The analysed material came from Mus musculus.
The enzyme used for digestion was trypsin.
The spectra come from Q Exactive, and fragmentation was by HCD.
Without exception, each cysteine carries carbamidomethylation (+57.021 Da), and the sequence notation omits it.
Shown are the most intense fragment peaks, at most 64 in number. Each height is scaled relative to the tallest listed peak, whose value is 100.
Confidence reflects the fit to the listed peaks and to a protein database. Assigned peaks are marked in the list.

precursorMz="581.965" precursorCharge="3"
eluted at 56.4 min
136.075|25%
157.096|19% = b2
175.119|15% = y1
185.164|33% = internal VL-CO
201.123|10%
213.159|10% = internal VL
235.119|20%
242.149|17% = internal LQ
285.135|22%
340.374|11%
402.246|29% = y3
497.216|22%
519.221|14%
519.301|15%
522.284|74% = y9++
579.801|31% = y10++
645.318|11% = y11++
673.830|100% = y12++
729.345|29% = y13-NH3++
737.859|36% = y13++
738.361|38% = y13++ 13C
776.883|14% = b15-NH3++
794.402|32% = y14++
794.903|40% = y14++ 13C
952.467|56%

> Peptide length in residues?
Length: 16 residues.

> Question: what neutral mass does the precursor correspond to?
1742.873 Da, which is the difference m/z − 1.00728 multiplied by 3.

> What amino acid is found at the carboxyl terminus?
R, that is, arginine.

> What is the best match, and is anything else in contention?
GVLQGMN[+0.9840]GRLAEDVQR
Confidence: very strong, 99%

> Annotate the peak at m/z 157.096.
The peak at m/z 157.096 is assigned to b2, which represents the first 2 residues (GV), charge 1+.